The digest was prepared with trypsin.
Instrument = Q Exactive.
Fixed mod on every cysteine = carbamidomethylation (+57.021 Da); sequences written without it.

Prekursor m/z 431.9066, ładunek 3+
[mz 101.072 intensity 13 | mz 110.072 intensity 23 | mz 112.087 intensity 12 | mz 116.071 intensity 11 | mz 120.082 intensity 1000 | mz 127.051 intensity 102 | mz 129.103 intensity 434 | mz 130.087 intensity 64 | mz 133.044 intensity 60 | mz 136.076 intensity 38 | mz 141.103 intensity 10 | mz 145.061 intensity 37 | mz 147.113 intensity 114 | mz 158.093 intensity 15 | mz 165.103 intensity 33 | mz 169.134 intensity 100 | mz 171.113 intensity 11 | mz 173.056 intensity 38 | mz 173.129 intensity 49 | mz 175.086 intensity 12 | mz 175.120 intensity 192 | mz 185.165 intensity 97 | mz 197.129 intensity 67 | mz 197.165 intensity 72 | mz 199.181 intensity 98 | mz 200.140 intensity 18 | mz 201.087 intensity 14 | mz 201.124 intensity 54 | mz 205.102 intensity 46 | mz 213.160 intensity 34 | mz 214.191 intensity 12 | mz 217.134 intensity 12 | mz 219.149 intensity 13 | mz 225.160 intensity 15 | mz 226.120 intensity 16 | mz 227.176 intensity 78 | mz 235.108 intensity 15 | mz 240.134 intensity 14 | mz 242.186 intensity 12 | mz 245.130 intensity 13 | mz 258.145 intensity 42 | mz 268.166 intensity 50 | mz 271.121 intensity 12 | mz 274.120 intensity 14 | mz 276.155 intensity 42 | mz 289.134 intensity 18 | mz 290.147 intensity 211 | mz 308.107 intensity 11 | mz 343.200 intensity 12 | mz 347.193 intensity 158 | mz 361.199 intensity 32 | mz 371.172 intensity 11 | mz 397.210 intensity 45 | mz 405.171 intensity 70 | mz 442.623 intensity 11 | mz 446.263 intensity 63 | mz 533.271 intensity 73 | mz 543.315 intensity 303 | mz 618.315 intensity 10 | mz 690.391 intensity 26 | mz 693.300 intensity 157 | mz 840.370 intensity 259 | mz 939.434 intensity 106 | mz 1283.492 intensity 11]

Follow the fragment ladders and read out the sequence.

Precursor (3+) at m/z 431.9066: neutral mass 1292.698 Da.

y ladder as read from the C-terminus, with water plus a proton (19.018) as the base:
y1 175.120: +156.102 = R
y2 290.147: +115.027 = D
y3 405.171: +115.024 = D
y4 533.271: +128.100 = K
y5 693.300: +160.029 = C(+57.02)
y6 840.370: +147.070 = F
y7 939.434: +99.064 = V
From the final y ion to the whole peptide (MH+): 354.27 = a gap of unknown composition

These steps get as far as [354.27]VFCKDDR, leaving the gaps open.

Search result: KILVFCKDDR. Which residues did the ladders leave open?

KIL weighs 354.263, for the gap of 354.27.
The peptide's calculated mass is 1292.691 Da.

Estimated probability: 99%
Annotation:
112.087: Imm-R-NH3
120.082: Imm-F
133.044: Imm-C(cam)
158.093: y1-NH3
169.134: b3-H2O++
175.120: y1
185.165: int LV-CO
199.181: int IL-CO
213.160: int LV
214.191: a2
225.160: b2-NH3
227.176: int IL
242.186: b2
289.134: int CK
290.147: y2
308.107: int FC
405.171: y3
533.271: y4
693.300: y5
840.370: y6
939.434: y7